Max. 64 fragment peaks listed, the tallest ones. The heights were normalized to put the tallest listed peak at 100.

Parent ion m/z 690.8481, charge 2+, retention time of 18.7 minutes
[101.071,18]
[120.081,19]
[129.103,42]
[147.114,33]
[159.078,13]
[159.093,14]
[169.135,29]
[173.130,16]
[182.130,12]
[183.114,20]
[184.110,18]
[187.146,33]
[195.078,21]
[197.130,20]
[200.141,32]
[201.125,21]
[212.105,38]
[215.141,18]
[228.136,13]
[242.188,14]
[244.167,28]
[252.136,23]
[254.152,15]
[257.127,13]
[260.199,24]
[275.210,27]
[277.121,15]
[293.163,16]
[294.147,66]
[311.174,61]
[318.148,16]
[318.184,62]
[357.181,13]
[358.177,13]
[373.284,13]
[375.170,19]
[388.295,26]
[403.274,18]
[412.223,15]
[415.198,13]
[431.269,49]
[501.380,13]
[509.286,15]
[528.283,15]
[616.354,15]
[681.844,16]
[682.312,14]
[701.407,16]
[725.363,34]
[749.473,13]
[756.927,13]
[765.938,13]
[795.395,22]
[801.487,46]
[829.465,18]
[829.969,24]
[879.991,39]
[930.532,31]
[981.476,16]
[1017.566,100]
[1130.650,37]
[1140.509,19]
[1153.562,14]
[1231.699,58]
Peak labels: a1 (101.071); y1-H2O (129.103); y1 (147.114); imm(W) (159.093); a2 (200.141); b2 (228.136); precursor-H2O^2 (681.844); y5 (682.312); y6 (795.395); y7 (981.476); y9 (1153.562)
Leading candidate: QVATWIEENYK
Probability: 90%
Modified residues: none | Error: +6.9 ppm | Matched intensity: 15% | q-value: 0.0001 | Source protein: Acetyl-CoA carboxylase (ACC1, Q00955) | Location: 2170-2180 | Measured neutral mass: 1379.682 Da | Residues whose order the peaks leave open: Q1-V2, A3-T4, E7-Y10

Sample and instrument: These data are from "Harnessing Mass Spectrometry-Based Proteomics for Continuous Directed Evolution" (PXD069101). Sampled organism(s): Saccharomyces cerevisiae. Recorded for this sample: method: nano C18 LC, Orbitrap Fusion DDA, label-free. The sample was digested using trypsin. Fragmentation was carried out by HCD.